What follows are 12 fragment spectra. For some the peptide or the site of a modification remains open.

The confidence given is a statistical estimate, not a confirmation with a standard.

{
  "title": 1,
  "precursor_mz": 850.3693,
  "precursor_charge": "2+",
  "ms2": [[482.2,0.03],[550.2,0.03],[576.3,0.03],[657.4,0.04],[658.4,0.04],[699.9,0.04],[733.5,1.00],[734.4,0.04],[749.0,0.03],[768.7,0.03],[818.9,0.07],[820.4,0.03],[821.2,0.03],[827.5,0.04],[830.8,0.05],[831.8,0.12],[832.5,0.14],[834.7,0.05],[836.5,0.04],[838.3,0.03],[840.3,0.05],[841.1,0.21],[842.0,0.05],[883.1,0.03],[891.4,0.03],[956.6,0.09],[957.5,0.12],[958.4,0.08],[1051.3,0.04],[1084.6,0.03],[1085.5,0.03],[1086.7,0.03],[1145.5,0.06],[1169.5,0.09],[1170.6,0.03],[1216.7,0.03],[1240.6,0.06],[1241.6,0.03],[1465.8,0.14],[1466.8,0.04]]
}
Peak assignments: y4 = 550.2 | y7 = 891.4 | y9 = 1169.5 | y10 = 1240.6 | y12 = 1465.8 | y12++ = 733.5 | b9 = 1051.3 | prec-H2O++ = 841.1 | y9 iso1 = 1170.6 | y10 iso1 = 1241.6 | y12 iso1 = 1466.8
Match: SM[Oxidation]PQAYDELVENC[Carbamidomethyl]K
Estimated confidence: good, 90%
Modifications: oxidation on M2 and carbamidomethylation on C13

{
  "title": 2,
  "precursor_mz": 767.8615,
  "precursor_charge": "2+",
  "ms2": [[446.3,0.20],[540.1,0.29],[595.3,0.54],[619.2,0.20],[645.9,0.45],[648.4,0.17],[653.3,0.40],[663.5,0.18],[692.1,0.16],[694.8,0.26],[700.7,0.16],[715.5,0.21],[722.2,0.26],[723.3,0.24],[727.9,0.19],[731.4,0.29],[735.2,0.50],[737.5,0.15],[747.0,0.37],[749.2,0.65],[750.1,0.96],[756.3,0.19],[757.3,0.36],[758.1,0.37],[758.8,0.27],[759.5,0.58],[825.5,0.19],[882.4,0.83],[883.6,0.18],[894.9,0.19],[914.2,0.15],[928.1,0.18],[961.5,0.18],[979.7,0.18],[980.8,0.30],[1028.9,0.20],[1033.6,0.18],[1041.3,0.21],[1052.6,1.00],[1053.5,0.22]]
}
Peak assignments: y4 = 446.3 | y6 = 648.4 | y7 = 735.2 | y8 = 882.4 | y10 = 1052.6 | y11++ = 595.3 | y12++ = 645.9 | b5 = 540.1 | b6 = 653.3 | prec-H2O++ = 758.8 | y8 iso1 = 883.6 | y10 iso1 = 1053.5
Match: DETHGIFSSDSIAR
Estimated confidence: firm, 99%
Modifications: none

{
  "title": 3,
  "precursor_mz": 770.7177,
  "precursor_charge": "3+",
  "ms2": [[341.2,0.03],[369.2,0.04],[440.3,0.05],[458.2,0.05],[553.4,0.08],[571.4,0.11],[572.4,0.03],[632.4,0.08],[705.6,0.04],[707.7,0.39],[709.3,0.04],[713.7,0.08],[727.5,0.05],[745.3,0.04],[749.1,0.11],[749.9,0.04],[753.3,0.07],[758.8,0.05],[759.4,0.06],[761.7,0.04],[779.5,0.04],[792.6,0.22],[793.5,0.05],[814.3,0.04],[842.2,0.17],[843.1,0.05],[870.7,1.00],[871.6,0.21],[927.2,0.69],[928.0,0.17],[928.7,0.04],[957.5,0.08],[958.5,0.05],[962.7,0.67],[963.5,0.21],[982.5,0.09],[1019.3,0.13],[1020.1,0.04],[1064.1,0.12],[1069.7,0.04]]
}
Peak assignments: y12++ = 705.6 | y13++ = 749.1 | y14++ = 792.6 | y15++ = 842.2 | y16++ = 870.7 | y17++ = 927.2 | y18++ = 962.7 | y19++ = 1019.3 | b5 = 458.2 | b6 = 571.4 | b8 = 727.5 | b9 = 814.3 | b4-H2O = 369.2 | b5-H2O = 440.3 | b6-H2O = 553.4 | b6 iso1 = 572.4
Match: GDTLAIGVSSADLDKDEETVFK
Estimated confidence: good, 90%
Modifications: none

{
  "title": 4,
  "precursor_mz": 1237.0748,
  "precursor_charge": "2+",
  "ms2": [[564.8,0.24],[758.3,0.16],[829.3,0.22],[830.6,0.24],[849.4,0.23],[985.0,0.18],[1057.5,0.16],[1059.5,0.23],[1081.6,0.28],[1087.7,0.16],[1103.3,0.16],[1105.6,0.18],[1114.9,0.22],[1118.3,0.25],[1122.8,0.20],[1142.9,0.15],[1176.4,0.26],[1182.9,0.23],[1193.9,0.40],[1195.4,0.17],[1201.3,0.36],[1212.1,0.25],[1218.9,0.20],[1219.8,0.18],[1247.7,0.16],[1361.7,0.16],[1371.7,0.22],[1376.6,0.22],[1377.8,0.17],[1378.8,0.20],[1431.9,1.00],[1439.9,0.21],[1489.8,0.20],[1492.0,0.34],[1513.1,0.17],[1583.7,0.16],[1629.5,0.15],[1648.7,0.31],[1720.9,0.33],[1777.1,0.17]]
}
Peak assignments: y6 = 758.3 | y7 = 829.3 | y9 = 1105.6 | y10 = 1176.4 | y11 = 1247.7 | y12 = 1376.6 | y13 = 1489.8 | y12 iso1 = 1377.8
Match: LNEVEAGLSALEAAM[Oxidation]EAGFEDYK
Estimated confidence: good, 90%
Modifications: oxidation on M15

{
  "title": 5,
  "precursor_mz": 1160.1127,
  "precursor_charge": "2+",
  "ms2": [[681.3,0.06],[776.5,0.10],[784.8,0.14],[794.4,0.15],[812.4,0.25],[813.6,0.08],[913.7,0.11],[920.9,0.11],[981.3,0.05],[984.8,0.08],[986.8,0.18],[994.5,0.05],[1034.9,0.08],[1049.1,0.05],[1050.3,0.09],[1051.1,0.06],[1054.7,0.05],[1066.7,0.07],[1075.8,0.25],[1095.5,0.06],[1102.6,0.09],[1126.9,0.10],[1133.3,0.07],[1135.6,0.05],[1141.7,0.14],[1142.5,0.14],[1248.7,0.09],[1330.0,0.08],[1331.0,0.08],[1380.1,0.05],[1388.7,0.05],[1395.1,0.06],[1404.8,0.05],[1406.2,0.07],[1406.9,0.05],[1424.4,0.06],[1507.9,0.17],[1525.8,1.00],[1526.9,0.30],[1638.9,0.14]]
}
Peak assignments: y7 = 812.4 | y8 = 913.7 | y14 = 1525.8 | y15 = 1638.9 | y20++ = 1102.6 | b6 = 681.3 | b7 = 794.4 | b13 = 1406.9 | b7-H2O = 776.5 | b13-H2O = 1388.7 | b14 or y14-H2O = 1507.9 | y7 iso1 = 813.6 | y14 iso1 = 1526.9
Match: DGFLTFIPVSSELTPQDAIIR
Estimated confidence: good, 90%
Modifications: none

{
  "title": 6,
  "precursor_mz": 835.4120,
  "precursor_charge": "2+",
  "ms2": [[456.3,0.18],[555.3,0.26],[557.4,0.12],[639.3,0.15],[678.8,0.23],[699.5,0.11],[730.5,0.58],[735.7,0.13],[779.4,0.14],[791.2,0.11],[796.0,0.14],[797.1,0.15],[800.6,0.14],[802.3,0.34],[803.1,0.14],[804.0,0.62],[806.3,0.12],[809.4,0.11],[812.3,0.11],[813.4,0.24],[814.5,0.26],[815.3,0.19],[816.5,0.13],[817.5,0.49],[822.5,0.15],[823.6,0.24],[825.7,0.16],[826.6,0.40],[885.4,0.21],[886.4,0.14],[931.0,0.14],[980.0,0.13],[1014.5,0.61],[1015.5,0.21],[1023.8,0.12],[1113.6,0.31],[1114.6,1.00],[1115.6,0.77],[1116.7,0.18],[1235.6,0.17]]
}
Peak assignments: y5 = 699.5 | y6 = 814.5 | y7 = 885.4 | y8 = 1014.5 | y9 = 1113.6 | b5 = 557.4 | b6-NH3 = 639.3 | prec-H2O++ = 826.6 | y7 iso1 = 886.4 | y8 iso1 = 1015.5
Match: LNNSQVEADFYTLR
Estimated confidence: good, 90%
Modifications: none

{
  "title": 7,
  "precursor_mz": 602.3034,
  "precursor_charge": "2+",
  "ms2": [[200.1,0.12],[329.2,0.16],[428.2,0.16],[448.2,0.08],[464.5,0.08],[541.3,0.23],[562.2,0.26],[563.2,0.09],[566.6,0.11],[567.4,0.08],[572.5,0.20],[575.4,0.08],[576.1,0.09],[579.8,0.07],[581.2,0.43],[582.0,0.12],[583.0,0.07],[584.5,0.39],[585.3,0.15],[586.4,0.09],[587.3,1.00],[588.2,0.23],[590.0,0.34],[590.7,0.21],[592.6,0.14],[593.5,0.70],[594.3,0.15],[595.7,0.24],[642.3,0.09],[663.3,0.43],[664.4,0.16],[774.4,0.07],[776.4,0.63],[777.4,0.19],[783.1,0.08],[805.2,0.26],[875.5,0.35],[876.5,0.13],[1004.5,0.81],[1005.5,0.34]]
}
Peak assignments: y3 = 448.2 | y4 = 562.2 | y5 = 663.3 | y6 = 776.4 | y7 = 875.5 | y8 = 1004.5 | b2 = 200.1 | b3 = 329.2 | b4 = 428.2 | b5 = 541.3 | b6 = 642.3 | prec-H2O++ = 593.5 | prec-NH3++ = 594.3 | y4 iso1 = 563.2 | y5 iso1 = 664.4 | y6 iso1 = 777.4 | y7 iso1 = 876.5 | y8 iso1 = 1005.5
Match: AQEVLTNWDK
Estimated confidence: firm, 99%
Modifications: none

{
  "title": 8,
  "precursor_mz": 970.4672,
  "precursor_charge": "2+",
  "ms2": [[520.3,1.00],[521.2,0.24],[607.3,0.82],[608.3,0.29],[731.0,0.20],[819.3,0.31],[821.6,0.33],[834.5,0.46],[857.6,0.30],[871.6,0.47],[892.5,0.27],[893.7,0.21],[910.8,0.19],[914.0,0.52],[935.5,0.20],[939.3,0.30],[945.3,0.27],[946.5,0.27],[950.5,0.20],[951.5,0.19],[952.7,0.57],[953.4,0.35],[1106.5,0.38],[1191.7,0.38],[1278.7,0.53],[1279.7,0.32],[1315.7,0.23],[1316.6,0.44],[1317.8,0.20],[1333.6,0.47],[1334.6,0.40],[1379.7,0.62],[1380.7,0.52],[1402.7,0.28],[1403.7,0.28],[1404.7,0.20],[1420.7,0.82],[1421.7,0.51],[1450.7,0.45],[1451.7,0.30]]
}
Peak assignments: y4 = 520.3 | y5 = 607.3 | y7 = 834.5 | y10 = 1191.7 | y11 = 1278.7 | y12 = 1379.7 | y13 = 1450.7 | y16++ = 892.5 | b11 = 1106.5 | b13 = 1333.6 | b14 = 1420.7 | b13-H2O = 1315.7 | b13-NH3 = 1316.6 | b14-H2O = 1402.7 | y4 iso1 = 521.2 | y5 iso1 = 608.3 | y11 iso1 = 1279.7 | b13-NH3 iso1 = 1317.8 | b13 iso1 = 1334.6 | y12 iso1 = 1380.7 | b14-H2O iso1 = 1403.7 | b14 iso1 = 1421.7 | y13 iso1 = 1451.7
Match: GVEGFATSDLENLSPFEK
Estimated confidence: good, 90%
Modifications: none

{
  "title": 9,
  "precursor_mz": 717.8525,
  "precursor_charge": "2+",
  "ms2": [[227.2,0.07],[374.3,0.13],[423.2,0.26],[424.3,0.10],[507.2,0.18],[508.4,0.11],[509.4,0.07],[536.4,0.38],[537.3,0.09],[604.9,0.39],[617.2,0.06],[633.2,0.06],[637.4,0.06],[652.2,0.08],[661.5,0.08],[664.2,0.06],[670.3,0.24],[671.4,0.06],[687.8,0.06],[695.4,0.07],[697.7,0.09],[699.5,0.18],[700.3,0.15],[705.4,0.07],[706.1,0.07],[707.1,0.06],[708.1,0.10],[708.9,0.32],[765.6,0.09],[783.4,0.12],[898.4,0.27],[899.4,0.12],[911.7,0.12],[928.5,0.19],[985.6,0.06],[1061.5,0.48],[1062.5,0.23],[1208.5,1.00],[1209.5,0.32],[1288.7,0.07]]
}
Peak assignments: y5 = 507.2 | y6 = 670.3 | y7 = 783.4 | y8 = 898.4 | y9 = 1061.5 | y10 = 1208.5 | y10++ = 604.9 | y11++ = 661.5 | b2 = 227.2 | b3 = 374.3 | b4 = 537.3 | b6 = 765.6 | b7 = 928.5 | b8 = 985.6 | b11 = 1288.7 | prec-H2O++ = 708.9 | y6 iso1 = 671.4 | y8 iso1 = 899.4 | y9 iso1 = 1062.5 | y10 iso1 = 1209.5
Match: LLFYDLYGDGMK
Estimated confidence: firm, 99%
Modifications: none

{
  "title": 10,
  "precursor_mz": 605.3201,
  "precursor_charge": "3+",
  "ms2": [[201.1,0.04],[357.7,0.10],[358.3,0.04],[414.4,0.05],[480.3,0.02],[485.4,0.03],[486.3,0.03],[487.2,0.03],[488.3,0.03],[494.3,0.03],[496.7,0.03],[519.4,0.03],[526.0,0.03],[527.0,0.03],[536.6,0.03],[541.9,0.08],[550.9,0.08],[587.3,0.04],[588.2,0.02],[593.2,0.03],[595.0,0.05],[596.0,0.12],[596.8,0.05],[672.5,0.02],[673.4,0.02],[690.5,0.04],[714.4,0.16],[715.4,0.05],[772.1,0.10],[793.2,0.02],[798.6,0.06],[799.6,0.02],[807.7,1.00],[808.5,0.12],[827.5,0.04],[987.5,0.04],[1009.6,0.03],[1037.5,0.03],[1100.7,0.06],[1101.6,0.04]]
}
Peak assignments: y6 = 714.4 | y6++ = 357.7 | y7 = 827.5 | y7++ = 414.4 | y13++ = 772.1 | y14++ = 807.7 | b2 = 201.1 | b9 = 987.5 | b9++ = 494.3 | b10 = 1100.7 | b10++ = 550.9 | y9-H2O = 1009.6 | b9-H2O++ = 485.4 | b10-H2O++ = 541.9 | y6 iso1 = 715.4 | b10 iso1 = 1101.6
Match: TVAYTNHTVLPEALER
Estimated confidence: good, 90%
Modifications: none

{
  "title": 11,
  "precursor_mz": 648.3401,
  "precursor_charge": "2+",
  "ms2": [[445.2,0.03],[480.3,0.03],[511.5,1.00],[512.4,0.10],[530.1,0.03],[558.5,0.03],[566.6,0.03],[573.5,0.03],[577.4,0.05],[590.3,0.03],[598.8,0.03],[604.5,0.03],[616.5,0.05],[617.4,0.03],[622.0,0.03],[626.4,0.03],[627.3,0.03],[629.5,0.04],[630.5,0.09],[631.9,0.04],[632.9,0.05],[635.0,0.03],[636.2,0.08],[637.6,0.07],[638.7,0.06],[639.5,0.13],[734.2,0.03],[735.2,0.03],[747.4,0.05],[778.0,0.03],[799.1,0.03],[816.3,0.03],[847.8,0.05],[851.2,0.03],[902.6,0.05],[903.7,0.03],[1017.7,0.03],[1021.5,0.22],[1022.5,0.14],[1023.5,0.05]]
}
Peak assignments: y4 = 480.3 | y8 = 902.6 | y9 = 1017.7 | b5 = 590.3 | b7 = 816.3 | prec-H2O++ = 639.5 | y8 iso1 = 903.7
Match: M[Oxidation]MDPVLILYGK
Estimated confidence: fair, 65%
Not ruled out: MM[Oxidation]DPVLILYGK (speculative, 25%)
Too few site-determining ions to place the modification firmly.

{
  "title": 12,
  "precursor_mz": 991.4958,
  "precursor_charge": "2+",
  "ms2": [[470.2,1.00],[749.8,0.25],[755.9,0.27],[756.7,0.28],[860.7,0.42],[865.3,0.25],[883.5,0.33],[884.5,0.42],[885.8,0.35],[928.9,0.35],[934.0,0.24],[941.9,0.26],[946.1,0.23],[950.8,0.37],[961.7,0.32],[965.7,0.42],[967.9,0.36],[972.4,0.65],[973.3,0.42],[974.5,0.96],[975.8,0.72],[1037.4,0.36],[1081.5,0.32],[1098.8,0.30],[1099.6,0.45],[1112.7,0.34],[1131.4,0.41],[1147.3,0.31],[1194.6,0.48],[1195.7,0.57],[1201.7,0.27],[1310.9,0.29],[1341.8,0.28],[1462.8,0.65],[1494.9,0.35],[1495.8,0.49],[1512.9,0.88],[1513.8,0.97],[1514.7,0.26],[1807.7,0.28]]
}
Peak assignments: y4 = 470.2 | y8 = 883.5 | y11 = 1194.6 | b11 = 1099.6 | b15 = 1512.9 | b18 = 1807.7 | b11-H2O = 1081.5 | b15 iso1 = 1513.8
Match: GDNIEGSDPTISVQVPPTR
Estimated confidence: good, 90%
Modifications: none

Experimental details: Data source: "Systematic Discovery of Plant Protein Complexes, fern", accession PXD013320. Species: Ceratopteris richardii. The protease used was trypsin. Instrument of acquisition: Orbitrap Fusion. The fragment scans are low resolution (about ±0.5 m/z).